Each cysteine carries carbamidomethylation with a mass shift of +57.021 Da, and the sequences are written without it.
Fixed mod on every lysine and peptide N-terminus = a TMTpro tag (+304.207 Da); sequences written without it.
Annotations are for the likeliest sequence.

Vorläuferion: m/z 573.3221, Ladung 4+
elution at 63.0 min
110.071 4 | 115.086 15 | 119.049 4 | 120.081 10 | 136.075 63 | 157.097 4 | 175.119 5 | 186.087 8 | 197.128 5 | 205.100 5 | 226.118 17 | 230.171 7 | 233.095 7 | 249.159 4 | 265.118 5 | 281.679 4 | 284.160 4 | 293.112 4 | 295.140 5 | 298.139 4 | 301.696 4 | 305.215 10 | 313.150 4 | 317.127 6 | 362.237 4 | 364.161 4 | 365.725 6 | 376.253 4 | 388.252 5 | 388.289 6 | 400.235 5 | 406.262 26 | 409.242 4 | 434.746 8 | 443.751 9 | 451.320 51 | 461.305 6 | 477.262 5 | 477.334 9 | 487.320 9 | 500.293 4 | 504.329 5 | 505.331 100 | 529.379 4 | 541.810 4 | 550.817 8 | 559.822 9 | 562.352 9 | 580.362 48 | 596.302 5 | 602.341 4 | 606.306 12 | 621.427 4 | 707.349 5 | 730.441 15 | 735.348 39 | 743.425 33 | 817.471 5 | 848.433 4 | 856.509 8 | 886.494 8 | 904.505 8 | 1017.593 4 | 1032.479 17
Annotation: 451.320 = y1 | 580.362 = y2 | 743.425 = y3 | 856.509 = y4 | 406.262 = b1 | 505.331 = b2 | 730.441 = b4 | 817.471 = b5 | 904.505 = b6 | 1017.593 = b7 | 562.352 = y2-H2O | 281.679 = y2-H2O++ | 487.320 = b2-H2O | 886.494 = b6-H2O | 477.334 = a2 | 186.087 = int. GQ | 197.128 = int. VP | 205.100 = int. TM-CO | 226.118 = int. PQ | 233.095 = int. TM | 265.118 = int. YE-CO | 293.112 = int. YE | 295.140 = int. PQS-H2O | 313.150 = int. PQS | 317.127 = int. MGQ | 136.075 = Imm-Y | 305.215 = intact tag
Best hit: TVPQSSLTMGQLYEK
Conf.: secure, 99%
Modifications: only the fixed ones
Calculated mass: 2289.2536 Da
Cleavages seen: 10 of 14
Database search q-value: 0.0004
Source protein: Gamma-aminobutyric acid receptor-associated protein-like 2 (GABARAPL2, P60520)
Taxon: Homo sapiens
Order not shown by the fragments: P3-Q4, T8-Q11

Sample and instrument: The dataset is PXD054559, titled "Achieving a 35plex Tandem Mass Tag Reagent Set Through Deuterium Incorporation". The sample comes from Homo sapiens. The sample: material: cells. The peptides come from proteins digested with trypsin. Tandem mass spectra were obtained by HCD.